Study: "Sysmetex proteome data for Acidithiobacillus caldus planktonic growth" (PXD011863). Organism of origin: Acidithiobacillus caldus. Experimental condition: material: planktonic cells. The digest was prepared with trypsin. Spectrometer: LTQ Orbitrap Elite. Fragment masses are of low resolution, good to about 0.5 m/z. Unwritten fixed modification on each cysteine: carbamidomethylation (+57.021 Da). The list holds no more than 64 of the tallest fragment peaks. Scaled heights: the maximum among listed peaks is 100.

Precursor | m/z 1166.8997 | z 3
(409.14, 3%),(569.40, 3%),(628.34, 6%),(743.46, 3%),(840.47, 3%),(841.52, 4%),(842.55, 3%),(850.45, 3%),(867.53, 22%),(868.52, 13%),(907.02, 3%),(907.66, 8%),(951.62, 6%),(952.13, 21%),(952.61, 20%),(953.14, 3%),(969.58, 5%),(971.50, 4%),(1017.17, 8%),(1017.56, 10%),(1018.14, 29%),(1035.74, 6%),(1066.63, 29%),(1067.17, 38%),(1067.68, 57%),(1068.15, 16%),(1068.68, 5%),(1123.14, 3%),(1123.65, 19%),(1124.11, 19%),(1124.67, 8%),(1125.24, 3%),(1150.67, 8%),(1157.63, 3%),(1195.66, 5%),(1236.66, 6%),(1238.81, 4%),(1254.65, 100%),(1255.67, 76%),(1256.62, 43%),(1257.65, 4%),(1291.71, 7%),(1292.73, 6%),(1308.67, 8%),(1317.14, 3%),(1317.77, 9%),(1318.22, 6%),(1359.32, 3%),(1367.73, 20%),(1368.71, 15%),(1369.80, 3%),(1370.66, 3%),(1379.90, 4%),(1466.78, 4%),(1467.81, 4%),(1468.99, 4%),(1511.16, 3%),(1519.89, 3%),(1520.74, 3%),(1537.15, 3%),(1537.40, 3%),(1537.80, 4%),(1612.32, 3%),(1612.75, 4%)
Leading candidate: VSPLGNPAMPMPVPMPTLAMVLPGMEGMATAMMK
Posterior probability: 0.90
Next best: none
Intensity explained: 55%
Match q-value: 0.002
Protein: NADH dehydrogenase (BAE27_00985, A0A1E7YQV3)
Position in protein: 56-89
Peaks accounted for: 409.14 [y3] | 840.47 [y8] | 969.58 [y9] | 1157.63 [y11] | 1254.65 [y12] | 1367.73 [y13] | 1466.78 [y14] | 867.53 [b9] | 1291.71 [b13] | 1519.89 [b15] | 1017.17 [b20(2+)] | 1066.63 [b21(2+)] | 1123.14 [b22(2+)] | 952.61 [y9-NH3] | 1236.66 [y12-H2O] | 1067.68 [a11] | 868.52 [b9 iso1] | 1255.67 [y12 iso1] | 1292.73 [b13 iso1] | 1368.71 [y13 iso1] | 1467.81 [y14 iso1] | 1520.74 [b15 iso1]